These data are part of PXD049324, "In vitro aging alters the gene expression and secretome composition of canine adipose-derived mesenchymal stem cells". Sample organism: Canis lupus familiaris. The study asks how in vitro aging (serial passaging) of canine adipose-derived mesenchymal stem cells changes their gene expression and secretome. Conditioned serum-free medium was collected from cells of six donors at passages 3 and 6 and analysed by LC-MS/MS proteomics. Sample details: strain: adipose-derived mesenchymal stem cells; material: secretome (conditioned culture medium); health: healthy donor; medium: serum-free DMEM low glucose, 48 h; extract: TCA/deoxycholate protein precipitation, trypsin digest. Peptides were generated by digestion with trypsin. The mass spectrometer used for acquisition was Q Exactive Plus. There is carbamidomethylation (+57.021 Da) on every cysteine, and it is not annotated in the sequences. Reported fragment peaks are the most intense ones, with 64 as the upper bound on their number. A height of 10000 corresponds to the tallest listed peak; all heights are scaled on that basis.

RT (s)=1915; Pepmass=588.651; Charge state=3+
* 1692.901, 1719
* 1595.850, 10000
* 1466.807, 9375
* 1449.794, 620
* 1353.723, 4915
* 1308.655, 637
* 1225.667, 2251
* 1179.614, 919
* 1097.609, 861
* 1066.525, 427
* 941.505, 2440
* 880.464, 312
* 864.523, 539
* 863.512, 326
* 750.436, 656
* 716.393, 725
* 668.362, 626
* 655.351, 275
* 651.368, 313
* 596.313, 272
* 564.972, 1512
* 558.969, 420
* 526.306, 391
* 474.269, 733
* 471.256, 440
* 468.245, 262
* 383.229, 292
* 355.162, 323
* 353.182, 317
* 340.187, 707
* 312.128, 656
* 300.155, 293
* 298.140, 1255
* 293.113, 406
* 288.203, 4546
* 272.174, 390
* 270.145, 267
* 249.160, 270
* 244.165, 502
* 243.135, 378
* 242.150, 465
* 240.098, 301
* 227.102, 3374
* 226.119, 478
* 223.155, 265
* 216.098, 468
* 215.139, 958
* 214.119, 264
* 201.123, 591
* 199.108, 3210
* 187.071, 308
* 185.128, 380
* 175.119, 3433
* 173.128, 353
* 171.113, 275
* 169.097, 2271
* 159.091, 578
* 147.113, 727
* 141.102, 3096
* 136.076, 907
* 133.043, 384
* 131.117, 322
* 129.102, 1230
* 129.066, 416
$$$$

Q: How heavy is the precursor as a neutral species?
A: It is 1762.931 Da, since (m/z − 1.00728) × 3 gives that value.

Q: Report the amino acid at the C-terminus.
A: Arginine, symbol R.

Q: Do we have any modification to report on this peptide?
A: No, none.

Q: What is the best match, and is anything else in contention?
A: APELQQRPQELGELR
How sure: 0.99

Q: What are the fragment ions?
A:
* 1595.85 = y(13)
* 1466.81 = y(12)
* 1353.72 = y(11)
* 288.20 = y(2)
* 175.12 = y(1)
* 227.10 = PE internal
* 199.11 = PE-CO internal
* 141.10 = a(2)
* 941.51 = y(8)
* 169.10 = b(2)
* 1225.67 = y(10)
* 1692.90 = y(14)
* 564.97 = y(14)³⁺
* 298.14 = b(3)
* 215.14 = EL-CO internal
* 1097.61 = y(9)
* 474.27 = y(4)
* 716.39 = y(6)
* 340.19 = PEL internal
* 668.36 = y(11)-H2O²⁺
* 1449.79 = y(12)-NH3
* 226.12 = PQ internal
* 242.15 = LQ internal
* 471.26 = y(8)²⁺
* 526.31 = LQQR internal
* 243.14 = EL internal
* 355.16 = PQE internal
* 187.07 = GE internal
* 300.16 = ELG internal
* 171.11 = LG internal
* 270.15 = a(3)
* 468.25 = PELQ internal